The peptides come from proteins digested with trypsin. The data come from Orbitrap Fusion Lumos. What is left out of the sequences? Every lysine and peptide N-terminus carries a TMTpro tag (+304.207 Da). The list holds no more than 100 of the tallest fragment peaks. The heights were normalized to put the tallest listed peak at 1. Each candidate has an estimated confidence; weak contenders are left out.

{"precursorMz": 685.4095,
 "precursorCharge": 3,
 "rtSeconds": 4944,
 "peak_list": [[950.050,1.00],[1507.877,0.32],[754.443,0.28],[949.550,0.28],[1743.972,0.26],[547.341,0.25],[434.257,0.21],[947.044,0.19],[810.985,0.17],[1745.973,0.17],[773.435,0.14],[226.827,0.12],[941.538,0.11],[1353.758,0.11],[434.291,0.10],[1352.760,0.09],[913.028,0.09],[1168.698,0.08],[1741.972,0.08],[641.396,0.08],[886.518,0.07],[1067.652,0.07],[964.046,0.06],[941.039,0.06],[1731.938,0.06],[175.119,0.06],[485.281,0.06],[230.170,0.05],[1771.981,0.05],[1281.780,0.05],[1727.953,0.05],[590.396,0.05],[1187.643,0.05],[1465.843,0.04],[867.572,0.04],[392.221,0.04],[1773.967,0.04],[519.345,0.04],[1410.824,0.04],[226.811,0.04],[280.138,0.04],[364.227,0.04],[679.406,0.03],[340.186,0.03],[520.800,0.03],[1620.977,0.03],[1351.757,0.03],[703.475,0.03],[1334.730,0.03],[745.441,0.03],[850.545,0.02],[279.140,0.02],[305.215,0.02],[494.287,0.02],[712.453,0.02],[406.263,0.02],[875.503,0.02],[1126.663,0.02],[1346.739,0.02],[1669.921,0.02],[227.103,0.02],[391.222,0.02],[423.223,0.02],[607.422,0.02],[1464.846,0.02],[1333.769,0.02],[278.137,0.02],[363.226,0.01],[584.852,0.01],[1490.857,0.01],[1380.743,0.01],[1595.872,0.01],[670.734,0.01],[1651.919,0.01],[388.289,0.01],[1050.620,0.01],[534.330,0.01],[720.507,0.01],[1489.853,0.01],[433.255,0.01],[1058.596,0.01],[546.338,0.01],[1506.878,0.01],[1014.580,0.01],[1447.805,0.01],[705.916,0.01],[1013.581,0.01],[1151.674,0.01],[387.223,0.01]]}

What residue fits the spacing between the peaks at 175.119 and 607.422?
Subtraction gives 432.303, which matches the residue mass of lysine (K) with a TMTpro tag (432.302).

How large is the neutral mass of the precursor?
2053.207 Da, where the mass equals 3 times (m/z − 1.00728).

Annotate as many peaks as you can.
y1 = 175.119; whole tag = 305.215; int(LPE) = 340.186; a1 = 406.263; b1 = 434.257; y4 2+ = 434.291; a2 = 519.345; y6 2+ = 534.330; b2 = 547.341; y7 2+ = 584.852; y2-NH3 = 590.396; y2 = 607.422; y8 2+ = 641.396; p-H2O 3+ = 679.406; y3-NH3 = 703.475; y9 2+ = 705.916; y3 = 720.507; y10-H2O 2+ = 745.441; y10 2+ = 754.443; b4 = 773.435; y11 2+ = 810.985; y4-NH3 = 850.545; y4 = 867.572; b5 = 886.518; y6-NH3 = 1050.620; b7 = 1058.596; y6 = 1067.652; y7-NH3 = 1151.674; y7 = 1168.698; b8 = 1187.643; y8 = 1281.780; y9 = 1410.824; b10 = 1447.805; y10-NH3 = 1490.857; y10 = 1507.877

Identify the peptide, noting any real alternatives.
  ELPELTAEFIKR, probability 99%